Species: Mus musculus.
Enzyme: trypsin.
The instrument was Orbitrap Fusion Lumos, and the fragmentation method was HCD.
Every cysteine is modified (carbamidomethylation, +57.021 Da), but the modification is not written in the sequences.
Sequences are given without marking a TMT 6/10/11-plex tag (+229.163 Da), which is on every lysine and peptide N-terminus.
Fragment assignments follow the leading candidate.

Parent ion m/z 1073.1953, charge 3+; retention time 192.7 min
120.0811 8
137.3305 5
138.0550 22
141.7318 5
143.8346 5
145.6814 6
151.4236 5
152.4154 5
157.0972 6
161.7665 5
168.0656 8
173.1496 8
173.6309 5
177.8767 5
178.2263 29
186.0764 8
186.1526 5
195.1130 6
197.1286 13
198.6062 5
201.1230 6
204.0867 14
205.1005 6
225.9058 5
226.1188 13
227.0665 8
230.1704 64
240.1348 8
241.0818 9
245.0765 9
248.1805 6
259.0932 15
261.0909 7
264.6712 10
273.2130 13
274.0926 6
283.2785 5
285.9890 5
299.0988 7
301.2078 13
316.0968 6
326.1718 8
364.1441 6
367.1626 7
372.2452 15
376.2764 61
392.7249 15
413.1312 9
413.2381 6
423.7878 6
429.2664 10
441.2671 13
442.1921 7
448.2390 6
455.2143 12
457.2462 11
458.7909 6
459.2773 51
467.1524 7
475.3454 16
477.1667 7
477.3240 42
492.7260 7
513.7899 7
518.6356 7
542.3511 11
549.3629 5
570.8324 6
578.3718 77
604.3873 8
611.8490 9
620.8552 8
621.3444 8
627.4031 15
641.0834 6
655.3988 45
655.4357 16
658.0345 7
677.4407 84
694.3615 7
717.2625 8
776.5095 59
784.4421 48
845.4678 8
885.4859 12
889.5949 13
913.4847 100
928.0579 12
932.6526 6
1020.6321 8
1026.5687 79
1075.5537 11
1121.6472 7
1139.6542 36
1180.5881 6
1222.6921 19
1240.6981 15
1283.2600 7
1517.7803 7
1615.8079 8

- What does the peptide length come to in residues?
  25 amino acid residues.

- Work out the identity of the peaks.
  376.28 y1 +K; 477.32 y2 +T; 578.37 y3 +T; 677.44 y4 +V; 776.51 y5 +V; 889.59 y6 +L; 1020.63 y7 +M; 301.21 b1 +A; 372.25 b2 +A; 459.28 b3 +S; 655.40 b5 +PV; 784.44 b6 +E; 913.48 b7 +E; 1026.57 b8 +L; 1139.65 b9 +L; 1240.70 b10 +T; 1615.81 b13 +MED; 441.27 b3-18; 1121.65 b9-18; 1222.69 b10-18; 273.21 a1; 627.40 a5; 885.49 a7; 197.13 int(PV); 201.12 int(VT); 227.07 int(ED-18); 241.08 int(EE-18); 245.08 int(ED); 259.09 int(EE); 261.09 int(ME); 326.17 int(PVE); 455.21 int(PVEE); 477.17 int(TMED); 230.17 tag ion

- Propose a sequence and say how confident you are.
  AASPVEELLTMEDEGNS(+79.97)DMLVVTTK (confidence 99%)

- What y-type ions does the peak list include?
  y1, y2, y3, y4, y5, y6 and y7.

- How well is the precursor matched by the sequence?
  The mass error is +1.6 ppm, as the calculated m/z is 1073.1936.

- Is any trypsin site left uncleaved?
  None present.